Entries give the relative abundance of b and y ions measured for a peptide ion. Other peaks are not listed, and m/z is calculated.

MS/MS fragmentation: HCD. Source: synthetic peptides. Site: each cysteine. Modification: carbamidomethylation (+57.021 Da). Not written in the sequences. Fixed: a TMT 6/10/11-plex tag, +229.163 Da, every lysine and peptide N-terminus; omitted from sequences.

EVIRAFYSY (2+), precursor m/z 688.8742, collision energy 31
<pre>
(598.337, 100) <b8++>
(1018.536, 68) <y8>
(269.113, 63) <y2>
(554.821, 63) <b7++>
(359.213, 51) <b1>
(364.237, 43) <b4++>
(458.281, 35) <b2>
(182.081, 33) <y1>
(919.467, 32) <y7>
(473.290, 29) <b6++>
(571.365, 29) <b3>
(1108.635, 17) <b7>
(945.572, 13) <b6>
(806.383, 12) <y6>
(399.755, 11) <b5++>
(432.177, 11) <y3>
(727.466, 7) <b4>
(1195.667, 7) <b8>
</pre>

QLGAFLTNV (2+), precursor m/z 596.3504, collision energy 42
<pre>
(599.371, 100) <b4>
(746.440, 67) <b5>
(528.334, 36) <b3>
(358.229, 27) <b1>
(471.313, 15) <b2>
(232.129, 9) <y2>
(859.524, 9) <b6>
(118.086, 2) <y1>
(333.177, 2) <y3>
(960.572, 1) <b7>
</pre>

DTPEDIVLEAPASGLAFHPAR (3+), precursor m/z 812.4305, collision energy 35
<pre>
(787.367, 100) <b5>
(1123.601, 98) <y11>
(900.451, 78) <b6>
(999.520, 54) <b7>
(955.511, 23) <y9>
(1194.638, 23) <y12>
(1323.680, 18) <y13>
(343.209, 17) <y3>
(1026.548, 13) <y10>
(175.119, 12) <y1>
(446.245, 12) <b2>
(562.304, 12) <y11++>
(868.479, 12) <y8>
(1241.646, 12) <b9>
(698.373, 11) <y6>
(1112.604, 11) <b8>
(1312.683, 11) <b10>
(480.268, 9) <y4>
(627.336, 8) <y5>
(1436.765, 8) <y14>
(672.340, 7) <b4>
(345.197, 5) <b1>
(478.259, 4) <y9++>
(597.823, 4) <y12++>
(811.457, 4) <y7>
(314.172, 2) <y5++>
(1535.833, 2) <y15>
</pre>

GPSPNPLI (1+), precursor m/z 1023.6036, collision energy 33
<pre>
(682.372, 100) <b5>
(471.276, 69) <b3>
(892.509, 34) <b7>
(287.192, 17) <b1>
(342.239, 17) <y3>
(553.334, 14) <y5>
(737.419, 10) <y7>
(779.425, 10) <b6>
(384.244, 4) <b2>
(245.186, 2) <y2>
(456.282, 2) <y4>
(568.329, 2) <b4>
(640.366, 1) <y6>
</pre>

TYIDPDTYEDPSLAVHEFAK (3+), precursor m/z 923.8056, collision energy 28
<pre>
(664.382, 100) <y10++>
(722.392, 57) <b4>
(860.483, 43) <y5>
(1442.652, 43) <b10>
(723.424, 38) <y4>
(1024.512, 38) <y16++>
(594.381, 29) <y3>
(430.745, 24) <y5++>
(918.472, 24) <y14++>
(959.551, 14) <y6>
(1030.588, 14) <y7>
(1035.520, 14) <b7>
(1327.625, 14) <b9>
(376.276, 10) <y1>
(447.313, 10) <y2>
(480.279, 10) <y6++>
(607.365, 10) <b3>
(721.896, 10) <y11++>
(934.472, 10) <b6>
(1023.997, 10) <b16++>
(331.218, 5) <b1>
(515.798, 5) <y7++>
(1088.518, 5) <b17++>
(1198.583, 5) <b8>
</pre>

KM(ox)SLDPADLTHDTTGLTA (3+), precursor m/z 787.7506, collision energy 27
<pre>
(525.307, 100) <b5++>
(666.865, 24) <b8++>
(773.931, 24) <b10++>
(191.103, 12) <y2>
(723.407, 12) <b9++>
(899.974, 12) <b12++>
(1312.638, 12) <y13>
(1029.521, 6) <y10>
(1086.075, 6) <b16++>
</pre>